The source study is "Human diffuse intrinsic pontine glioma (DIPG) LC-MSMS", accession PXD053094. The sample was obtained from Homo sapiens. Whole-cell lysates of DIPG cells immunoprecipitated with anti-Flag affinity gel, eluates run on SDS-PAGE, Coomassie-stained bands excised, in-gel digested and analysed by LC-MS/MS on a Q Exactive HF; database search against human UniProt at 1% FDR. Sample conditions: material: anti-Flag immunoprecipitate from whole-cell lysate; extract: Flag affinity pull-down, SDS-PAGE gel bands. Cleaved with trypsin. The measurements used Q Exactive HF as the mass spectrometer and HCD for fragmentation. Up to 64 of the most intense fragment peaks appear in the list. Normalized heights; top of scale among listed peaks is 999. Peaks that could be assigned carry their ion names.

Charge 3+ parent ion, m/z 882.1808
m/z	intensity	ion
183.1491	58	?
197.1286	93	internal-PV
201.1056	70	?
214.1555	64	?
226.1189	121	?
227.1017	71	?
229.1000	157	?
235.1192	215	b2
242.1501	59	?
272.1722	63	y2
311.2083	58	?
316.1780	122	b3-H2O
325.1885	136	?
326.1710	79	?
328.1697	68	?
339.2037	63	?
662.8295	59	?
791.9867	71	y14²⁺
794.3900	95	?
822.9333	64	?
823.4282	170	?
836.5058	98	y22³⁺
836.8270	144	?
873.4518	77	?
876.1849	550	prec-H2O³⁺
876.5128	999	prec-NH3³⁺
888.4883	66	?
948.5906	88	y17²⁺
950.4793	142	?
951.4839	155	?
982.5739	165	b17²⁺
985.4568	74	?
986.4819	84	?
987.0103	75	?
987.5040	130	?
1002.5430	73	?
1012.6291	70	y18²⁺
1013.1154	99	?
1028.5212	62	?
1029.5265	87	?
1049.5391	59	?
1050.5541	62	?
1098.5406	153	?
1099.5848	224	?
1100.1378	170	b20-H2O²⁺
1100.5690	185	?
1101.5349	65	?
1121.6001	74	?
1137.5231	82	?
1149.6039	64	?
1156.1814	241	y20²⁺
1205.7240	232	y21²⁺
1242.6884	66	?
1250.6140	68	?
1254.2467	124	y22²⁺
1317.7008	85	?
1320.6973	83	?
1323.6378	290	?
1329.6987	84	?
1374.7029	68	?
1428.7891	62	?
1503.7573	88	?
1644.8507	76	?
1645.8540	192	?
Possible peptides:
1. HPVLC(+71.04)QSLLPILVQHITGPVRPR, 0.90
Modifications: propionamide on C5
Formula: C120H202N36O29S
Bonds covered: 8 of 22
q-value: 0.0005
Source protein: Myb-binding protein 1A (MYBBP1A, Q9BQG0)
Order taken from the database: L4-C5, S7-L9, P10-T17, G18-R21, P22-R23